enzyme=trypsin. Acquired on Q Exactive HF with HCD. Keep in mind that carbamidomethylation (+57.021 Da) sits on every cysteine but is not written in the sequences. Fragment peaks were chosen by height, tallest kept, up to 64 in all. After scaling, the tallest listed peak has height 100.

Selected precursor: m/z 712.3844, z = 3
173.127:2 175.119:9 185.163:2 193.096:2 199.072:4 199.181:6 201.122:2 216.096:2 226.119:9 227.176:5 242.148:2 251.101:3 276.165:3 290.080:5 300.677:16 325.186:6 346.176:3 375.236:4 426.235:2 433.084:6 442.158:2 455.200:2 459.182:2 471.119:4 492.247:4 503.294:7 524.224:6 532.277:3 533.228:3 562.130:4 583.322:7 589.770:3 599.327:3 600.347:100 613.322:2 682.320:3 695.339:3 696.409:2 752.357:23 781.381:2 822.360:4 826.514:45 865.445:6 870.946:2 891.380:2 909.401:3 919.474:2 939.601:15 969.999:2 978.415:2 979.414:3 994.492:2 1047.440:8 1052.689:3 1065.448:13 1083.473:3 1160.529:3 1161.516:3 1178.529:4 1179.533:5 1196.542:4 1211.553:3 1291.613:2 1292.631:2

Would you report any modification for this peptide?
No, there is none to report.

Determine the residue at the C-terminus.
That is arginine (R).

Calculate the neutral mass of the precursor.
(m/z − 1.00728) × 3 = 2134.131 Da.

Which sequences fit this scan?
{"YSIQNTDSSSLLIIPQVTR": 0.99}

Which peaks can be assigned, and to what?
173.127 -> SI-CO internal, 175.119 -> y1, 199.181 -> LL-CO internal, 201.122 -> SI internal, 216.096 -> NT internal, 226.119 -> PQ internal, 227.176 -> LL internal, 242.148 -> IQ internal, 251.101 -> b2, 276.165 -> y2, 300.677 -> y5++, 325.186 -> PQV internal, 346.176 -> b3-H2O, 375.236 -> y3, 426.235 -> PQVT internal, 459.182 -> QNTD internal, 492.247 -> b4, 503.294 -> y4, 583.322 -> y5-NH3, 600.347 -> y5, 696.409 -> y6-NH3, 822.360 -> b7, 826.514 -> y7, 891.380 -> b8-H2O, 909.401 -> b8, 939.601 -> y8, 978.415 -> b9-H2O, 979.414 -> b9-NH3, 1052.689 -> y9, 1065.448 -> b10-H2O, 1083.473 -> b10, 1178.529 -> b11-H2O, 1179.533 -> b11-NH3, 1196.542 -> b11, 1291.613 -> b12-H2O